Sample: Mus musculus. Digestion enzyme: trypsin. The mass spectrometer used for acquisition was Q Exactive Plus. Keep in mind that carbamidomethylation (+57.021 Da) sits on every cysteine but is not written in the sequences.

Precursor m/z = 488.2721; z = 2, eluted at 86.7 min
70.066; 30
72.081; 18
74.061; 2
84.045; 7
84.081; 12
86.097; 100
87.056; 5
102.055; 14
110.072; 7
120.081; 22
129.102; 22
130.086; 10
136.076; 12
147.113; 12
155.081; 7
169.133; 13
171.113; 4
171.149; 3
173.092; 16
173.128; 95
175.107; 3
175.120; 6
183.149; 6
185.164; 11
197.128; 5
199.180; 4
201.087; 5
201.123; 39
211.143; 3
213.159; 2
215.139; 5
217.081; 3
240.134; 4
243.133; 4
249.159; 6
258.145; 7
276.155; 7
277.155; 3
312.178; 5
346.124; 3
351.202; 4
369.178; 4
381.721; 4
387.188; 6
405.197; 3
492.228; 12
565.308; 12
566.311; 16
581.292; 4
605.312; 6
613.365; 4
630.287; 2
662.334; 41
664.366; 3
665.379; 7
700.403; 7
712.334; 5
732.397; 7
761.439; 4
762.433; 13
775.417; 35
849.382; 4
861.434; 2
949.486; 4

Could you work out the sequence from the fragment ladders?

The precursor sits at m/z 488.2721 with charge 2+, so the neutral mass is 974.530 Da.

y ladder (C-terminus first), start = water + proton (19.018):
y1 147.113: +128.095 = K
y2 276.155: +129.042 = E
y3 405.197: +129.042 = E
y4 492.228: +87.031 = S
y5 605.312: +113.084 = L/I
y6 662.334: +57.022 = G
y7 775.417: +113.083 = L/I
Step from the final y ion to the whole peptide (MH+): 200.12 = maybe L/I + S, or T + V; order not shown

Partial sequence: [200.12 Da]LGLSEEK. Read L as L or I.

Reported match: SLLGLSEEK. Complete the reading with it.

200.12 = SL (calculated 200.116)
Its calculated mass is 974.528 Da, and the precursor gives 974.530.

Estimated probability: 99%
Annotation: 84.045 immonium E-18, 84.081 immonium K-17, 86.097 immonium L/I, 102.055 immonium E, 129.102 y1-18, 130.086 y1-17, 147.113 y1, 171.113 int. LG, 173.128 a2, 201.123 b2, 217.081 int. SE, 258.145 y2-18, 276.155 y2, 346.124 int. SEE, 387.188 y3-18, 405.197 y3, 492.228 y4, 605.312 y5, 662.334 y6, 775.417 y7